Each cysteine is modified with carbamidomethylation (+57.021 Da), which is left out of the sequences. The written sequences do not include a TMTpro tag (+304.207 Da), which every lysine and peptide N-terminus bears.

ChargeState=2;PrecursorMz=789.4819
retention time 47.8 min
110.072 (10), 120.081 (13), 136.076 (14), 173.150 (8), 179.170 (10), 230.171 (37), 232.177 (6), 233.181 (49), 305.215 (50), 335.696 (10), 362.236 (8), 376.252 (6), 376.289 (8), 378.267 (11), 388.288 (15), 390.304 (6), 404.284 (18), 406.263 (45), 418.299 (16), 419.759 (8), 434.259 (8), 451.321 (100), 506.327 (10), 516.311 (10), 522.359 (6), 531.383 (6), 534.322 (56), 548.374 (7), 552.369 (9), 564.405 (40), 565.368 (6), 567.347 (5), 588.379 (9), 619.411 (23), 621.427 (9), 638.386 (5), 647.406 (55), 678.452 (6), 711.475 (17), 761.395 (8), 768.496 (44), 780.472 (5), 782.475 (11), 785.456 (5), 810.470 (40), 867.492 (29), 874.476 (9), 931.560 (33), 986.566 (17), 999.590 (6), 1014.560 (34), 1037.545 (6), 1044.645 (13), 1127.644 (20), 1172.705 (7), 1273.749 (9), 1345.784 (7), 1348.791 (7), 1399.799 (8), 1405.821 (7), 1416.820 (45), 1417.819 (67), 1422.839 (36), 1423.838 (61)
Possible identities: {"TQLYGFLK": 0.99}
Modified residues: only the fixed ones
Formula: C63[13C]14H122N12[15N]4O18
Share of listed intensity explained: 55%
Backbone bonds with an ion: 7 of 7
Taxon: Homo sapiens
Order not fixed by the main ion series: none
Assignments:
ion	m/z
immonium F	120.081
immonium Y	136.076
tag ion	305.215
a1	378.267
b1	406.263
y1	451.321
a2	506.327
b2-H2O	516.311
b2	534.322
y2	564.405
a3	619.411
b3	647.406
y3	711.475
y4	768.496
p-H2O^2	780.472
a4	782.475
b4	810.470
b5	867.492
y5	931.560
a6	986.566
b6	1014.560
y6	1044.645
b7	1127.644
y7	1172.705

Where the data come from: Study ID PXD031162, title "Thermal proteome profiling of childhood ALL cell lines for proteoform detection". Sample species: Homo sapiens. Sample conditions: material: cells; health: childhood B cell precursor acute lymphoblastic leukemia; extract: soluble protein after heat treatment; fraction: 56. The protein sample was treated with trypsin for digestion. Measured on Q Exactive HF (HCD).